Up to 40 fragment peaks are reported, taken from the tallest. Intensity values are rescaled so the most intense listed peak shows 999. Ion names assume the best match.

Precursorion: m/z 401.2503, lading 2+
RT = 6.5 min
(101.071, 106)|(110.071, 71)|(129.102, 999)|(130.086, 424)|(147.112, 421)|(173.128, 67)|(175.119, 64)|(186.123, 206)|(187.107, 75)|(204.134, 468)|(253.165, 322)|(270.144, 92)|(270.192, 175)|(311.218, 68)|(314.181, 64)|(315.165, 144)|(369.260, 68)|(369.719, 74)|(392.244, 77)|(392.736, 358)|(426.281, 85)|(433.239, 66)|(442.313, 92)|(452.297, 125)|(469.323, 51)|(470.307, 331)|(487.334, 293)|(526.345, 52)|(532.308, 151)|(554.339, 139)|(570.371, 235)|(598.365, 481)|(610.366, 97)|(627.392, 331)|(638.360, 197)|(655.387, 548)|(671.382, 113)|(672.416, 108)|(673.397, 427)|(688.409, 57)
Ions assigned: 101.071 imm. Q; 129.102 y1-H2O; 130.086 y1-NH3; 147.112 y1; 186.123 y2-H2O; 187.107 y2-NH3; 204.134 y2; 253.165 b2-NH3; 270.192 b2; 314.181 y3-H2O; 315.165 y3-NH3; 369.260 b3; 392.244 precursor-H2O++; 392.736 precursor-NH3++; 433.239 y4; 442.313 a4; 452.297 b4-H2O; 470.307 b4; 532.308 y5; 570.371 a5; 598.365 b5; 627.392 a6; 638.360 b6-NH3; 655.387 b6; 671.382 y6-NH3; 688.409 y6
Shortlist:
1. IRVTQGK | probable, 90%
2. LRVTQGK | unlikely, 10%
Mods: none
Molecular formula: C34H64N12O10
Mass error: -1.0 ppm
Cleavages seen: 6 of 6
Observed mass: 800.486 Da
Order taken from the database: none

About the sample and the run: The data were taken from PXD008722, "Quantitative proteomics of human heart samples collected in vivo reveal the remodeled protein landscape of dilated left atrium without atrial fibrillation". The sample was obtained from Homo sapiens. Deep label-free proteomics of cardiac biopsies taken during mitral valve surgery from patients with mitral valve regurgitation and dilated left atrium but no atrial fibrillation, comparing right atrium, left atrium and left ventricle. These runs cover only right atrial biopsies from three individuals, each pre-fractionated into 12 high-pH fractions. Recorded for this sample: material: right atrium biopsy; clinical group: mitral valve regurgitation; fraction: 12. The peptides come from proteins digested with trypsin. Acquired on Q Exactive with HCD.